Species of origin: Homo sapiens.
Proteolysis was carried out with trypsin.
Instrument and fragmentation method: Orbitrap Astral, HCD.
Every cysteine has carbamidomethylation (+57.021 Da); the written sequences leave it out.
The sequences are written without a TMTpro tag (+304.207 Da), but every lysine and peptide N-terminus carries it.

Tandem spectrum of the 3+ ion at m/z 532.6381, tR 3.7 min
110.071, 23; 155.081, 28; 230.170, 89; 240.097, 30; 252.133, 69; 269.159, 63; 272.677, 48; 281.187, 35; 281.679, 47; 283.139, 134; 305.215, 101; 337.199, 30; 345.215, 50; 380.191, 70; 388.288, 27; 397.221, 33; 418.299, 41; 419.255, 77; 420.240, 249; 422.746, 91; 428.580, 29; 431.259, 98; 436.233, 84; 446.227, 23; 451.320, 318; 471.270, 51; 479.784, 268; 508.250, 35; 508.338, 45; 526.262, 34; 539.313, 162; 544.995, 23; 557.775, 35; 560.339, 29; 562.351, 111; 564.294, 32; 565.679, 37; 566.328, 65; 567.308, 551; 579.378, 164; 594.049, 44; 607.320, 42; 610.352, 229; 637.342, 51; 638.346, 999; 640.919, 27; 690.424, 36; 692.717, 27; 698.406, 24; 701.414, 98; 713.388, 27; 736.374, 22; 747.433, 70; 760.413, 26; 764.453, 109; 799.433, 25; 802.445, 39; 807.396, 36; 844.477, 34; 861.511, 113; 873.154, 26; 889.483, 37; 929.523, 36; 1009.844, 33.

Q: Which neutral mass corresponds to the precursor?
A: 1594.892 Da, the result of (m/z minus 1.00728) times 3.

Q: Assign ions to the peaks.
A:
* 638.35 = b(3)
* 567.31 = b(2)
* 451.32 = y(1)
* 479.78 = y(6)++
* 420.24 = b(1)
* 610.35 = a(3)
* 579.38 = y(2)
* 539.31 = a(2)
* 283.14 = PGQ internal
* 861.51 = y(5)
* 562.35 = y(2)-NH3
* 764.45 = y(4)
* 305.22 = intact tag
* 431.26 = y(5)++
* 422.75 = y(5)-NH3++
* 380.19 = PPGQ internal
* 747.43 = y(4)-NH3
* 252.13 = PPG internal
* 471.27 = y(6)-NH3++
* 281.68 = y(2)-NH3++
* 508.25 = PPGQQ internal
* 844.48 = y(5)-NH3
* 155.08 = PG internal

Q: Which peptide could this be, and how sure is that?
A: DFAPPGQQK, confident

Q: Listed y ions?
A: y1, y2, y4, y5 and y6.

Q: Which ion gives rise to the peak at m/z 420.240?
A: The peak at m/z 420.240 comes from b(1), that is, the first residue (D), charge 1+.

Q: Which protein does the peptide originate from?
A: Voltage-gated monoatomic cation channel TMEM109 (TMEM109, Q9BVC6), residues 38 to 46.